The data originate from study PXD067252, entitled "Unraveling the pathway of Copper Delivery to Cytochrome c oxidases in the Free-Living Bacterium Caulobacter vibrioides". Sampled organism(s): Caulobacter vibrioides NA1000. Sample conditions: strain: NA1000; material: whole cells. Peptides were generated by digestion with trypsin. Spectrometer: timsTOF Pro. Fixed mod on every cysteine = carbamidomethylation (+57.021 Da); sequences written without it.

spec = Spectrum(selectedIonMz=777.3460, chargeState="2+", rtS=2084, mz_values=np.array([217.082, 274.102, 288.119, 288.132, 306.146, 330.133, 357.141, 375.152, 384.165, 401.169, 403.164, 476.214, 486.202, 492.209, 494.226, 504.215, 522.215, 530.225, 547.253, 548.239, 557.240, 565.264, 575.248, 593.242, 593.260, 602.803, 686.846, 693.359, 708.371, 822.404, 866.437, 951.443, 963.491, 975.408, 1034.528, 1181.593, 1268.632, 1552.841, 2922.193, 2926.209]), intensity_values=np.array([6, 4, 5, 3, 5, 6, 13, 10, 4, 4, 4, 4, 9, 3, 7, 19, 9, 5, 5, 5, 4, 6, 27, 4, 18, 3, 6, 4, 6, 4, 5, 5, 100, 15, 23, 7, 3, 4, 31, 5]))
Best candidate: AMEEAAEELEFER
Certainty: fairly high, 90%
Modifications: none
Chemical formula: C65H100N16O26S
Calculated mass: 1552.6715 Da
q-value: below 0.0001
Peak labels: 693.36 y5; 822.40 y6; 951.44 y7; 547.25 y9++